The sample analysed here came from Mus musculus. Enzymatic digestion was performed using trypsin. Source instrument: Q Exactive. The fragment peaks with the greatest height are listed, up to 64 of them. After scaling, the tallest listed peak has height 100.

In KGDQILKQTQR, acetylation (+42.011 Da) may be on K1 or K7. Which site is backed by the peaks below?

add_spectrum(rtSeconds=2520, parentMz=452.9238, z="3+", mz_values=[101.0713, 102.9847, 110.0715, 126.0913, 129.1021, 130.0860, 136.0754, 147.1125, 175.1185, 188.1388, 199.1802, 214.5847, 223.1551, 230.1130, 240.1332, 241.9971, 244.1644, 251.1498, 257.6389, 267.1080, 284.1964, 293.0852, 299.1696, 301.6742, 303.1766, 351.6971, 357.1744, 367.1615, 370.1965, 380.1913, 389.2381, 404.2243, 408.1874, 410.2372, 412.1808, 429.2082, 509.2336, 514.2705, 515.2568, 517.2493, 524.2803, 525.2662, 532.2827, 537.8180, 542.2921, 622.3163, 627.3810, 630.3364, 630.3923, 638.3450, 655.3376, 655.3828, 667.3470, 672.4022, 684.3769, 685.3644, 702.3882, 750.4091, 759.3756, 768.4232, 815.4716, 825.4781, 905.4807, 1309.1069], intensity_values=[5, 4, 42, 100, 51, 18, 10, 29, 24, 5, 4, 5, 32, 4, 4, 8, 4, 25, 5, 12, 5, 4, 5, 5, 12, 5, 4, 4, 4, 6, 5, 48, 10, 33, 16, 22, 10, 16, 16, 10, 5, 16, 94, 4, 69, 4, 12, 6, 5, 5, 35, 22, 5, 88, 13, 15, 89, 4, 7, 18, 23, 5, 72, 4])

Modification site K7, peptide KGDQILK[+42.0106]QTQR. Looking at b5 at 542.2921, y5 at 702.3882 and y6 at 815.4716, the match is with K7, not with K1.

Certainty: 99%
Fragment assignments:
175.12 → y1
303.18 → y2
404.22 → y3
532.28 → y4
702.39 → y5
351.70 → y5 2+
815.47 → y6
429.21 → b4
542.29 → b5
825.48 → b7
514.27 → y4-H2O
515.26 → y4-NH3
257.64 → y4-H2O 2+
684.38 → y5-H2O
685.36 → y5-NH3
412.18 → b4-NH3
524.28 → b5-H2O
525.27 → b5-NH3
638.35 → b6-NH3
230.11 → int. QT
284.20 → int. LK[+42.0106]
299.17 → int. K[+42.0106]Q
357.17 → int. DQI
101.07 → imm. Q
126.09 → imm. K(ac)-NH3